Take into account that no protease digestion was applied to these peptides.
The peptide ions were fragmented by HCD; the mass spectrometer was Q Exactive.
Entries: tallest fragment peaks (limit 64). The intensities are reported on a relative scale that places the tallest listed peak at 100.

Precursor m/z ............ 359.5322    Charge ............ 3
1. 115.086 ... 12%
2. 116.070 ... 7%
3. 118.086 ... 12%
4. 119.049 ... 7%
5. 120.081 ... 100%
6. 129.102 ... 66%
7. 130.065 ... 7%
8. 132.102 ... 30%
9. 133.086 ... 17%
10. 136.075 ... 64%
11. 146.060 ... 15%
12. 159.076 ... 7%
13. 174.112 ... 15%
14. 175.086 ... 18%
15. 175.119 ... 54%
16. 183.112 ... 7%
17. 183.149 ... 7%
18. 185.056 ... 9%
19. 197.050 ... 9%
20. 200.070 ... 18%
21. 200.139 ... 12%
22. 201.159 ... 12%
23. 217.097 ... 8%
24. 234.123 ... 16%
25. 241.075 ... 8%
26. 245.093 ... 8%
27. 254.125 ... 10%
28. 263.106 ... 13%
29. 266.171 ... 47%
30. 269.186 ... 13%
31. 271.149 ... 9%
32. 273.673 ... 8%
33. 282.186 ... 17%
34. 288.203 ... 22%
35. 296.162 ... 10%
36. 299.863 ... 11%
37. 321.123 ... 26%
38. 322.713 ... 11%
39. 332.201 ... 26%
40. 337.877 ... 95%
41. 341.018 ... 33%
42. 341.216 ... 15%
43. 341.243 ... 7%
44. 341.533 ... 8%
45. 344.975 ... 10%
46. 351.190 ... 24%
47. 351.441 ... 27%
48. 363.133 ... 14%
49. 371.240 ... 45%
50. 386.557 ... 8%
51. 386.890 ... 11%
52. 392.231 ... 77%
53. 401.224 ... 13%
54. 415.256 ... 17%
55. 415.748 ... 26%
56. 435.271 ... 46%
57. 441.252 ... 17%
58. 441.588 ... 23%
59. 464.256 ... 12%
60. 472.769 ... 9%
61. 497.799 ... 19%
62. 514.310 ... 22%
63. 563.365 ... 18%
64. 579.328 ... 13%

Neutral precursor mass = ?
Neutral mass = 3 × (m/z − 1.00728) = 1075.575 Da.

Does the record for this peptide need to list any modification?
The answer is no.

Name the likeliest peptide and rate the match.
DNQGVKFLR, 0.98

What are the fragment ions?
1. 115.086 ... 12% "n/a"
2. 116.070 ... 7% "n/a"
3. 118.086 ... 12% "n/a"
4. 119.049 ... 7% "n/a"
5. 120.081 ... 100% "imm(F)"
6. 129.102 ... 66% "n/a"
7. 130.065 ... 7% "n/a"
8. 132.102 ... 30% "n/a"
9. 133.086 ... 17% "n/a"
10. 136.075 ... 64% "n/a"
11. 146.060 ... 15% "n/a"
12. 159.076 ... 7% "n/a"
13. 174.112 ... 15% "n/a"
14. 175.086 ... 18% "n/a"
15. 175.119 ... 54% "y1"
16. 183.112 ... 7% "n/a"
17. 183.149 ... 7% "n/a"
18. 185.056 ... 9% "n/a"
19. 197.050 ... 9% "n/a"
20. 200.070 ... 18% "n/a"
21. 200.139 ... 12% "n/a"
22. 201.159 ... 12% "n/a"
23. 217.097 ... 8% "n/a"
24. 234.123 ... 16% "n/a"
25. 241.075 ... 8% "n/a"
26. 245.093 ... 8% "n/a"
27. 254.125 ... 10% "n/a"
28. 263.106 ... 13% "n/a"
29. 266.171 ... 47% "n/a"
30. 269.186 ... 13% "n/a"
31. 271.149 ... 9% "n/a"
32. 273.673 ... 8% "y4-NH3²⁺"
33. 282.186 ... 17% "y4²⁺"
34. 288.203 ... 22% "y2"
35. 296.162 ... 10% "n/a"
36. 299.863 ... 11% "n/a"
37. 321.123 ... 26% "n/a"
38. 322.713 ... 11% "n/a"
39. 332.201 ... 26% "n/a"
40. 337.877 ... 95% "n/a"
41. 341.018 ... 33% "n/a"
42. 341.216 ... 15% "n/a"
43. 341.243 ... 7% "n/a"
44. 341.533 ... 8% "n/a"
45. 344.975 ... 10% "n/a"
46. 351.190 ... 24% "n/a"
47. 351.441 ... 27% "n/a"
48. 363.133 ... 14% "n/a"
49. 371.240 ... 45% "n/a"
50. 386.557 ... 8% "n/a"
51. 386.890 ... 11% "n/a"
52. 392.231 ... 77% "n/a"
53. 401.224 ... 13% "n/a"
54. 415.256 ... 17% "n/a"
55. 415.748 ... 26% "y7-NH3²⁺"
56. 435.271 ... 46% "y3"
57. 441.252 ... 17% "n/a"
58. 441.588 ... 23% "n/a"
59. 464.256 ... 12% "n/a"
60. 472.769 ... 9% "y8-NH3²⁺"
61. 497.799 ... 19% "n/a"
62. 514.310 ... 22% "n/a"
63. 563.365 ... 18% "y4"
64. 579.328 ... 13% "n/a"

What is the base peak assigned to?
It is imm(F) at m/z 120.081: the immonium ion of phenylalanine.